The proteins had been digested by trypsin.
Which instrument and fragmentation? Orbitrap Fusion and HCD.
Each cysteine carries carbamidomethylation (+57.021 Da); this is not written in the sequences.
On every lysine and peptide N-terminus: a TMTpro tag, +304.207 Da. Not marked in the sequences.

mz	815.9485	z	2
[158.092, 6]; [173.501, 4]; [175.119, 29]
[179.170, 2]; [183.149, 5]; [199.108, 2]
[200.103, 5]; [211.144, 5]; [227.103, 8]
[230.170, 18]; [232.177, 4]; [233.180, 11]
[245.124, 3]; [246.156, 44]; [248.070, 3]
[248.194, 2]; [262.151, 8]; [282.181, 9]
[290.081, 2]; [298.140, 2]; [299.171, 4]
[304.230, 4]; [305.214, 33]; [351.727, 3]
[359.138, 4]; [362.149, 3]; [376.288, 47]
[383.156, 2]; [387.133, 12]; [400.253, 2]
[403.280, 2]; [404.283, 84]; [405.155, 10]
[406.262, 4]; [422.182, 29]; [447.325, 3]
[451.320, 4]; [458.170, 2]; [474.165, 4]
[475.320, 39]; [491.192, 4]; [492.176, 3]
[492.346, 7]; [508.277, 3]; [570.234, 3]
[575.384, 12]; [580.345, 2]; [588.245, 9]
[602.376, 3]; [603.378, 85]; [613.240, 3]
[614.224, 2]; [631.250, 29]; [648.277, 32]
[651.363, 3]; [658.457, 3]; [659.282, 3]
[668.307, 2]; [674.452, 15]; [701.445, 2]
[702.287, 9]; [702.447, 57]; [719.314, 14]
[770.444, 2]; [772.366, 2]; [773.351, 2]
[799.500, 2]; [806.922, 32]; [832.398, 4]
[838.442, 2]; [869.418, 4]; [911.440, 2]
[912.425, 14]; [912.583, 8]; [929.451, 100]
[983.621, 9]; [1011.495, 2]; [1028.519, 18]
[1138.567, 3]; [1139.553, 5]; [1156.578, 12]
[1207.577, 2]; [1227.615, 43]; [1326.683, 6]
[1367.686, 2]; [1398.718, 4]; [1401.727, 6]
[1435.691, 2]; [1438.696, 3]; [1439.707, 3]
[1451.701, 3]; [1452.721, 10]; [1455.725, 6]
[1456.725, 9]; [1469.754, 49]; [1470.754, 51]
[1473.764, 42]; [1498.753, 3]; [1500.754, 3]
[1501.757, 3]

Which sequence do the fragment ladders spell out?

Taking the precursor at m/z 815.9485 with its charge of 2+, we get a neutral mass of 1629.882 Da.

y series, C-terminal end first, starting from the mass of water plus a proton (19.018):
y1 175.119: +156.101 = R
y2 262.151: +87.032 = S
y3 422.182: +160.031 = C(+57.02)
y5 648.277: +226.095 = possibly E + P (order not shown)
y6 719.314: +71.037 = A
y7 832.398: +113.084 = L/I
y8 929.451: +97.053 = P
y9 1028.519: +99.068 = V
y10 1156.578: +128.059 = Q
y11 1227.615: +71.037 = A
Going from the last y ion to the whole peptide (MH+): 403.27 = V with the terminal +304.21

The b series is read from the N-terminus and starts from a proton (1.007):
b1 404.283: +403.276 = V with the terminal +304.21
b2 475.320: +71.037 = A
b3 603.378: +128.058 = Q
b4 702.447: +99.069 = V
b5 799.500: +97.053 = P
b6 912.583: +113.083 = L/I
b7 983.621: +71.038 = A

These steps get as far as VAQVPLA<226.095>CSR, leaving the gaps open. Each L may be isoleucine.

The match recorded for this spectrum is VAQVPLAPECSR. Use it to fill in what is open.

The gap of 226.095 is PE, calculated 226.095.
Peptide mass: 1629.883 Da (calculated).

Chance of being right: 99%
Identified fragments: y1-NH3 158.092, y1 175.119, internal PL-CO 183.149, internal PE-CO 199.108, internal AQ 200.103, internal PL 211.144, internal PE 227.103, y2-NH3 245.124, internal CS 248.070, y2 262.151, internal PLA 282.181, internal EC 290.081, internal APE 298.140, internal AQV 299.171, whole tag 305.214, a1 376.288, internal PEC 387.133, b1 404.283, y3-NH3 405.155, y3 422.182, a2 447.325, internal APEC 458.170, internal PECS 474.165, b2 475.320, internal PLAPE 508.277, a3 575.384, b3 603.378, y5-NH3 631.250, y5 648.277, internal PLAPEC 668.307, a4 674.452, y6-NH3 702.287, b4 702.447, y6 719.314, b5 799.500, y7 832.398, y8-H2O 911.440, y8-NH3 912.425, b6 912.583, y8 929.451, b7 983.621, y9-NH3 1011.495, y9 1028.519, y10-H2O 1138.567, y10-NH3 1139.553, y10 1156.578, y11 1227.615